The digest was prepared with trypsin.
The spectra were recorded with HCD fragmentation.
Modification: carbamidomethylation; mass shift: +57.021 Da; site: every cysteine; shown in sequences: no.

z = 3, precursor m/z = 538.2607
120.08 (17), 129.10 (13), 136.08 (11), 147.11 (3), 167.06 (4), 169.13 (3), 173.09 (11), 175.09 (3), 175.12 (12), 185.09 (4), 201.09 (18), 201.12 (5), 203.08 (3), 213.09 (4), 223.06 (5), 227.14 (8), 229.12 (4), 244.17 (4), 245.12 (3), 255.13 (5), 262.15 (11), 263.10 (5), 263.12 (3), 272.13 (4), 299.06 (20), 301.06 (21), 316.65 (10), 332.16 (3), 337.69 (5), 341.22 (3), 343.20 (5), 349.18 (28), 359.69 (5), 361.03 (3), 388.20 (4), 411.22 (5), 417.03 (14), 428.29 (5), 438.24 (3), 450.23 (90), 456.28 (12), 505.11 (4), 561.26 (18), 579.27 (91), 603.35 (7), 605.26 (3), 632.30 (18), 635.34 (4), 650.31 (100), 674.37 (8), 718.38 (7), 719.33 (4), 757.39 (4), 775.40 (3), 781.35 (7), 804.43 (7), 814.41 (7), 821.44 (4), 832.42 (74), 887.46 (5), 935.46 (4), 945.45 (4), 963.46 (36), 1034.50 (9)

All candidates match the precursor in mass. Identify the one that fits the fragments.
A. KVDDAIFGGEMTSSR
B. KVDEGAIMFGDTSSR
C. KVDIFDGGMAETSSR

C

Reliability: 99%
Ion assignments: 120.08 immonium F, 173.09 internal-AE-CO, 175.09 internal-MA-CO, 175.12 y1, 201.09 internal-AE, 201.12 internal-DI-CO, 203.08 internal-MA, 229.12 internal-DI, 245.12 y2-NH3, 262.15 y2, 263.10 internal-FD, 316.65 y6-H2O²⁺, 332.16 y3-NH3, 343.20 b3, 349.18 y3, 359.69 b6²⁺, 388.20 b7²⁺, 428.29 a4, 450.23 y4, 456.28 b4, 561.26 y5-H2O, 579.27 y5, 603.35 b5, 632.30 y6-H2O, 650.31 y6, 718.38 b6, 757.39 b7-H2O, 775.40 b7, 781.35 y7, 804.43 a8, 814.41 b8-H2O, 832.42 b8, 935.46 a9, 945.45 b9-H2O, 963.46 b9, 1034.50 b10